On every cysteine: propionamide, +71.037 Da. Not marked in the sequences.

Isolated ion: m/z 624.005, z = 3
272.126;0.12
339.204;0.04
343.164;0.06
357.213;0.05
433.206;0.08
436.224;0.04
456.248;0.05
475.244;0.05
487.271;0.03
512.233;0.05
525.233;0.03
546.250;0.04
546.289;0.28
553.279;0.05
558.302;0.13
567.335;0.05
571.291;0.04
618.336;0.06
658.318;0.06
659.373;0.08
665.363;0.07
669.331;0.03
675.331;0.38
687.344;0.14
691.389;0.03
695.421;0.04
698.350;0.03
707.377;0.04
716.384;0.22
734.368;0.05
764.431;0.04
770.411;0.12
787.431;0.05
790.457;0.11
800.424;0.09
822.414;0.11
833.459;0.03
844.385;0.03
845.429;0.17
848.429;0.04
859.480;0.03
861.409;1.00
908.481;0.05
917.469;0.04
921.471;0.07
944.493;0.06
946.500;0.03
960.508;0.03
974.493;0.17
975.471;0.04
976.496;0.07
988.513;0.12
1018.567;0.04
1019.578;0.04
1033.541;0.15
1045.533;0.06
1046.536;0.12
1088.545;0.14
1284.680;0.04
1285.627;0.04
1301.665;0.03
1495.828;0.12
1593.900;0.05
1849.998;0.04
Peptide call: QVIVENVGSVEGLAYHR
Confidence: high
Modified residues: none
Molecular formula: C82H132N24O26
Matched intensity: 23%
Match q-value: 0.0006
Precursor neutral mass: 1868.993 Da
Fragment annotation: y4 546.289, y6 716.384, y7 845.429, y10 1088.545, y5 659.373, b6-H2O 665.363, y8 944.493, int VEN 343.164, b9-H2O 908.481, y3 475.244, int IVEN 456.248, b16²⁺ 848.429, b7-H2O 764.431, y12 1301.665

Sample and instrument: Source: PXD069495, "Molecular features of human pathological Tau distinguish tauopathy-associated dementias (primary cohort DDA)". Sample from Homo sapiens. Sample details: material: cerebral cortex; clinical group: chronic traumatic encephalopathy; extract: sarkosyl-insoluble fraction. Proteins were subjected to digestion with trypsin. What were the spectra measured on? timsTOF Pro.